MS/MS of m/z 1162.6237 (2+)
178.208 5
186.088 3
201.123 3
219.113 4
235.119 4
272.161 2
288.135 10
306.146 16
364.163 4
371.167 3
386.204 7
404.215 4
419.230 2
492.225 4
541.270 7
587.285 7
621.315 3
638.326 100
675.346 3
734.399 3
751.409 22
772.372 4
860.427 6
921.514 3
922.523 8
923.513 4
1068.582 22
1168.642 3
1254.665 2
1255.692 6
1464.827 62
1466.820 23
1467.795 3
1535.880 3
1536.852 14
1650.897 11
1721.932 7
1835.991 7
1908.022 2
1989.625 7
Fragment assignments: [(404.215, "y3 +EQK"), (541.270, "y4 +H"), (638.326, "y5 +P"), (751.409, "y6 +L"), (921.514, "y8 +GL"), (1068.582, "y9 +F"), (1464.827, "y13"), (1535.880, "y14 +A"), (219.113, "b2 +AF"), (306.146, "b3 +S"), (419.230, "b4 +L"), (675.346, "b7 +ANA"), (860.427, "b9 +NA"), (386.204, "y3-H2O"), (288.135, "b3-H2O"), (587.285, "b6-NH3"), (772.372, "b8-NH3"), (186.088, "int AN"), (201.123, "int SL"), (235.119, "int PH"), (272.161, "int SLA"), (364.163, "int PHE"), (371.167, "int ANAN")]
Putative IDs: {"AFSLANANAPLSVFGLLPHEQK": 0.99}
Modifications: none | Precursor error: +0.2 ppm | Source protein: Pre-rRNA-processing protein TSR1 homolog (LOC113502382, A0A7E5WGA3) | Taxon: Trichoplusia ni

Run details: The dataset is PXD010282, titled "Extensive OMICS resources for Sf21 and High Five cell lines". Organisms in this study: Spodoptera frugiperda and Trichoplusia ni. The sample: strain: High Five; material: cells; extract: tryptic peptides, high pH reversed-phase prefractionated; method: MaxQuant Andromeda peak list, HCD FTMS. Proteins were proteolysed with trypsin. Multiply charged fragments may be listed at their singly charged m/z, since the data were charge-deconvoluted.